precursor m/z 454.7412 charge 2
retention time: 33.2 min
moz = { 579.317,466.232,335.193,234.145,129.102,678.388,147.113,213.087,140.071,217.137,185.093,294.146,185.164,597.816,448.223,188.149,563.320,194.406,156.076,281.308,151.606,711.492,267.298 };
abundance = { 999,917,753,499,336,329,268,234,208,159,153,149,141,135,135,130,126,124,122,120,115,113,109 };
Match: ETVIMTSK
ID confidence: confident, 99%
Modifications: none | Elemental formula: C38H69N9O14S | Error: -0.7 ppm | Share of listed intensity explained: 70% | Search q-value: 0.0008 | From protein: Uncharacterized protein LOC113494787 (LOC113494787, A0A7E5VL76) | Residues: 168-175 | Taxon: Trichoplusia ni | Stretches of unproven order: E1-T2
Fragment matches:
579.32 → y5+
466.23 → y4+
335.19 → y3+
234.15 → y2+
129.10 → y1-H2O+
678.39 → y6+
147.11 → y1+
213.09 → b2-H2O+
448.22 → y4-H2O+

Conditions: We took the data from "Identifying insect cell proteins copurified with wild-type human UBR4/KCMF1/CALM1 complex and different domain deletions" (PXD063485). Taxon: Trichoplusia ni. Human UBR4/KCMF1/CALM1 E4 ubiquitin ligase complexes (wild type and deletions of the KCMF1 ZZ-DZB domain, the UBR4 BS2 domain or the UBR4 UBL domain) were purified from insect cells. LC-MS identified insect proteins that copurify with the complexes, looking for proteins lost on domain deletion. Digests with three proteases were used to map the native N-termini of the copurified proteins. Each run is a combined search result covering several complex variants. Recorded for this sample: strain: High Five cells; material: purified recombinant human UBR4/KCMF1/CALM1 complex with copurified insect proteins; extract: HisTrap affinity and size-exclusion purification. The proteins had been digested by trypsin. Peptides were fragmented with HCD and the spectra were recorded on Orbitrap Exploris 480.